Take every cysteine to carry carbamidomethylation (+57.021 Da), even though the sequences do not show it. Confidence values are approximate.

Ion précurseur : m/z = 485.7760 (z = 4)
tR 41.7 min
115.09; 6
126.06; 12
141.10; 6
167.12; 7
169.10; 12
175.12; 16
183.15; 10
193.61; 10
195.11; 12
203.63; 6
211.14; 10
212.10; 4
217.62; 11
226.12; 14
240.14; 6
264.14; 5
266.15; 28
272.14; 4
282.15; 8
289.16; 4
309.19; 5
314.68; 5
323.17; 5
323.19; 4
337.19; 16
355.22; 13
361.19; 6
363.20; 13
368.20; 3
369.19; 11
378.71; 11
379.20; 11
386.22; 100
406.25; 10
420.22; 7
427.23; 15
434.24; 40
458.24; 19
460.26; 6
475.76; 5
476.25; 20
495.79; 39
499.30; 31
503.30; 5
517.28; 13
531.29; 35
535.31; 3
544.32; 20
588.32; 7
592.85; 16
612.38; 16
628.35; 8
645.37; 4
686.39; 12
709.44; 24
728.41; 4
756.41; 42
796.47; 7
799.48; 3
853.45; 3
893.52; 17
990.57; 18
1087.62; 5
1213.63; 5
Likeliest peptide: APAPPPPQPPPPSPLIPNR, moderate, 70% or PAAPPPPQPPPPSPLIPNR, very low, 30%
The order of two neighbouring residues is in doubt.
Precursor neutral mass: 1939.075 Da
Labelled peaks (top candidate): 141.10 -> a2; 167.12 -> internal PP-CO; 169.10 -> b2; 175.12 -> y1; 183.15 -> internal PL-CO; 193.61 -> y3^2; 195.11 -> internal PP; 211.14 -> internal PL; 212.10 -> internal PN; 226.12 -> internal PQ; 240.14 -> b3; 264.14 -> internal PPS-H2O; 266.15 -> internal PAP; 272.14 -> y2-NH3; 282.15 -> internal PPS; 289.16 -> y2; 309.19 -> a4; 323.17 -> internal PPQ; 337.19 -> b4; 355.22 -> y6^2; 363.20 -> internal PAPP; 368.20 -> y3-H2O; 369.19 -> y3-NH3; 386.22 -> y3; 406.25 -> a5; 420.22 -> internal PPPQ; 434.24 -> b5; 460.26 -> internal PAPPP; 476.25 -> internal PPPPS; 495.79 -> y9^2; 499.30 -> y4; 503.30 -> a6; 517.28 -> internal PPPPQ; 531.29 -> b6; 535.31 -> y10-H2O^2; 544.32 -> y10^2; 592.85 -> y11^2; 612.38 -> y5; 628.35 -> b7; 709.44 -> y6; 728.41 -> a8; 756.41 -> b8; 796.47 -> y7; 853.45 -> b9; 893.52 -> y8; 990.57 -> y9; 1087.62 -> y10; 1213.63 -> b13-H2O

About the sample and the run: The sample was obtained from Homo sapiens. Protein digestion was performed with trypsin. Fragmentation mode: HCD.